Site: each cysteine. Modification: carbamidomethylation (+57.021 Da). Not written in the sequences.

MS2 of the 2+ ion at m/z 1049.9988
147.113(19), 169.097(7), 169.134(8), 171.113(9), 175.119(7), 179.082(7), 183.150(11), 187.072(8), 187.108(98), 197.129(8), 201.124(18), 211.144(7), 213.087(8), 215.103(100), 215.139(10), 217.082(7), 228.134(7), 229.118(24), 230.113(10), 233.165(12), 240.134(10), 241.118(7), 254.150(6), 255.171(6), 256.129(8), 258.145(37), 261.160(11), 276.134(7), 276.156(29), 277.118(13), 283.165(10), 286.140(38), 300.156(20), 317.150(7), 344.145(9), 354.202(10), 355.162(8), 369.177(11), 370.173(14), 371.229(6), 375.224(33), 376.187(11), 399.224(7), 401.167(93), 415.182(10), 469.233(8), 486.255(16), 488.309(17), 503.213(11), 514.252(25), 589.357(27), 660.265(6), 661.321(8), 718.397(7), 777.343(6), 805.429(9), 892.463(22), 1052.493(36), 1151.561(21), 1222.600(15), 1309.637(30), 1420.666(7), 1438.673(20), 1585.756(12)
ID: DVADLFQ(deam)SAVCSSETLVEK
Confidence: near certain, 99%
Could also be: none close
PTMs: deamidation on Q7
Calculated mass: 2097.9776 Da
Precursor error: +2.6 ppm
Order taken from the database: D1-V2
Fragment assignments: y1 (147.113) | internal VA (171.113) | internal AD (187.072) | a2 (187.108) | internal TL-H2O (197.129) | internal DL-CO (201.124) | b2 (215.103) | internal TL (215.139) | internal Q(deam)S (217.082) | internal DL (229.118) | internal LF-CO (233.165) | a3 (258.145) | internal LF (261.160) | y2 (276.156) | internal FQ(deam) (277.118) | b3 (286.140) | internal ADL (300.156) | y3 (375.224) | internal DLF (376.187) | internal VADL (399.224) | b4 (401.167) | a5 (486.255) | y4 (488.309) | b5 (514.252) | y5 (589.357) | b6 (661.321) | y6 (718.397) | y7 (805.429) | y8 (892.463) | y9 (1052.493) | y10 (1151.561) | y11 (1222.600) | y12 (1309.637) | y13-H2O (1420.666) | y13 (1438.673) | y14 (1585.756)

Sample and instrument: The digesting enzyme was trypsin. Spectra were acquired by HCD fragmentation; the instrument was Q Exactive.